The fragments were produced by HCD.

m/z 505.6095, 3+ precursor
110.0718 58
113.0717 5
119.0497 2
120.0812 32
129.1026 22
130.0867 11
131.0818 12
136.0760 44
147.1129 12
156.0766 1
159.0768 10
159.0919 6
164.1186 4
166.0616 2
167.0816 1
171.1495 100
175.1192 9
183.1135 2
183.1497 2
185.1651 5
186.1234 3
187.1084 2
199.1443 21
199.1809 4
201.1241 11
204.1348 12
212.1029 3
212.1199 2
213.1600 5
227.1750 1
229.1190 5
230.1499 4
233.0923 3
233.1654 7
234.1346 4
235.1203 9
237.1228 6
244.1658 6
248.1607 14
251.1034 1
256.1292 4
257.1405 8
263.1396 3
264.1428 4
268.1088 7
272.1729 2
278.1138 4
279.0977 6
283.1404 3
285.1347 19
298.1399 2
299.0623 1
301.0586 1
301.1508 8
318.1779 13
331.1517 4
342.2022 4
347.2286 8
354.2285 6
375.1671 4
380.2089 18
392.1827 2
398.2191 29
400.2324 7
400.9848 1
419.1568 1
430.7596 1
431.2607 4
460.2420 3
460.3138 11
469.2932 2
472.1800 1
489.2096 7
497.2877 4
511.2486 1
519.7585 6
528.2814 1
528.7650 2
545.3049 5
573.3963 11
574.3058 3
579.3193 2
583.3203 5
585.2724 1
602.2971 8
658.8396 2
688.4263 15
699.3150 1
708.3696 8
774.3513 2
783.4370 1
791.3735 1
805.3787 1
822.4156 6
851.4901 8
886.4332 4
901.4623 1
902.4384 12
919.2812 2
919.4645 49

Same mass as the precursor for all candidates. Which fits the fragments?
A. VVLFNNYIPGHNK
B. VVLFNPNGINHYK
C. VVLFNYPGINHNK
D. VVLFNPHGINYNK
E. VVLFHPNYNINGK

E, sequence VVLFHPNYNINGK.

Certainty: 99%
Peak annotations:
ion	m/z
H immonium	110.0718
F immonium	120.0812
y1-H2O	129.1026
y1-NH3	130.0867
Y immonium	136.0760
y1	147.1129
a2	171.1495
internal VL-CO	185.1651
y2-H2O	186.1234
y2-NH3	187.1084
b2	199.1443
y2	204.1348
internal PN	212.1029
internal VL	213.1600
internal HP	235.1203
internal FH-CO	257.1405
internal NY	278.1138
internal FH	285.1347
y3-NH3	301.1508
y3	318.1779
internal PNY	375.1671
internal LFH	398.2191
y4	431.2607
internal PNYN	489.2096
internal VLFH	497.2877
y5-NH3	528.2814
y9^2	528.7650
y5	545.3049
y10^2	602.2971
y11^2	658.8396
y6	708.3696
y7-NH3	805.3787
y7	822.4156
y8-NH3	902.4384
y8	919.4645